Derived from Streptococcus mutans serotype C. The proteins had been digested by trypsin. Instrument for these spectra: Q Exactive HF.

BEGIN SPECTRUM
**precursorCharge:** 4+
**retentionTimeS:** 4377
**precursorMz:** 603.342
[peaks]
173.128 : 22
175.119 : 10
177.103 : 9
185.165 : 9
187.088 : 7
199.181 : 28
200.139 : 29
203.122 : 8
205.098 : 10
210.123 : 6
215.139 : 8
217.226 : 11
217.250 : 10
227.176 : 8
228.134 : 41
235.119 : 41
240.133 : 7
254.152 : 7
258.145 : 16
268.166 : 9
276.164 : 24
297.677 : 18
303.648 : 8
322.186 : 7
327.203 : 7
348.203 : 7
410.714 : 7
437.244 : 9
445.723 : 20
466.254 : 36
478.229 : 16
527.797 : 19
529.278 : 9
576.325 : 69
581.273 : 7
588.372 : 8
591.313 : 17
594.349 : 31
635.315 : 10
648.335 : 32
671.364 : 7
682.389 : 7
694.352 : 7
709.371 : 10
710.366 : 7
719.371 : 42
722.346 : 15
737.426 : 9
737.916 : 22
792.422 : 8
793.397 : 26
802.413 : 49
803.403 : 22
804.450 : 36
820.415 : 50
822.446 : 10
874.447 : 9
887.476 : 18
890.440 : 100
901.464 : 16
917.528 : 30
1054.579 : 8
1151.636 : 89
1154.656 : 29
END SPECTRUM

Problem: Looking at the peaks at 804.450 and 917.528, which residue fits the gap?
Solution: The separation is 113.078, consistent with leucine or isoleucine (L/I) at residue mass 113.084.

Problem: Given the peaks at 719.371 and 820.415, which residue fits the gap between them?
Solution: Gap of 101.044 observed, consistent with residue mass 101.048 for threonine (T).

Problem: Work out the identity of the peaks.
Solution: 1151.64 -> y10; 576.33 -> y10++; 820.42 -> b8; 802.41 -> b8-H2O; 719.37 -> b7; 235.12 -> int(PH); 228.13 -> int(VQ); 804.45 -> y7; 648.34 -> b6; 917.53 -> y8; 200.14 -> int(VQ-CO); 737.92 -> y13-NH3++; 527.80 -> y9++; 591.31 -> b5; 258.15 -> y2-H2O; 478.23 -> b4; 635.32 -> int(PHITDA); 737.43 -> y13-H2O++; 588.37 -> y5; 1054.58 -> y9; 215.14 -> int(IT); 792.42 -> a8; 327.20 -> int(VQV); 348.20 -> int(IPH); 410.71 -> b8++

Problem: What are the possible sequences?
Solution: KGEYLGATVQVIPHITDALKEK
Posterior probability: 0.99
Could also be: none found

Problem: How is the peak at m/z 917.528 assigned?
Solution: The ion at m/z 917.528 is y8, corresponding to the last 8 residues (ITDALKEK), charge 1+.